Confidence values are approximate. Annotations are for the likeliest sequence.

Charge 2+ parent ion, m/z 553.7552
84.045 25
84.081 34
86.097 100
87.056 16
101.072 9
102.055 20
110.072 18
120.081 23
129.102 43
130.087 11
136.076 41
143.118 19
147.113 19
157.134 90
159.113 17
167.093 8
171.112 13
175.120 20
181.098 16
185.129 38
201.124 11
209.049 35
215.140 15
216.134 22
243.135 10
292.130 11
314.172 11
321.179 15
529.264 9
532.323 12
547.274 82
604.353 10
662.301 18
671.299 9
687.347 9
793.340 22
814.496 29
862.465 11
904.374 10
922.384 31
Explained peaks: y1 +K (147.113), y3 +SS (321.179), y5 +PE (547.274), y6 +D (662.301), y7 +M (793.340), y8 +E (922.384), b2 +AL (185.129), b3 +E (314.172), y1-H2O (129.102), y1-NH3 (130.087), y2-H2O (216.134), y5-H2O (529.264), y8-H2O (904.374), a2 (157.134), internal-LE-CO (215.140), internal-LE (243.135), imm. E-H2O (84.045), imm. K-NH3 (84.081), imm. L/I (86.097), imm. E (102.055)
Plausible peptides:
1. ALEMDPESSK | 99%
PTMs: none
Formula: C45H75N11O19S
Backbone bonds with an ion: 6 of 9
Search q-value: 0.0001
Protein: peptidylprolyl isomerase (TGGT1_283850, S7UMS7)
Residues: 243-252
Organism: Toxoplasma gondii

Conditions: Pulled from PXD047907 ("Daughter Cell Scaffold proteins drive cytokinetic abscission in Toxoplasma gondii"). The sample was sourced from Toxoplasma gondii GT1. Sample conditions: material: tachyzoites. Peptides were produced with trypsin as the protease. Data were collected on Q Exactive.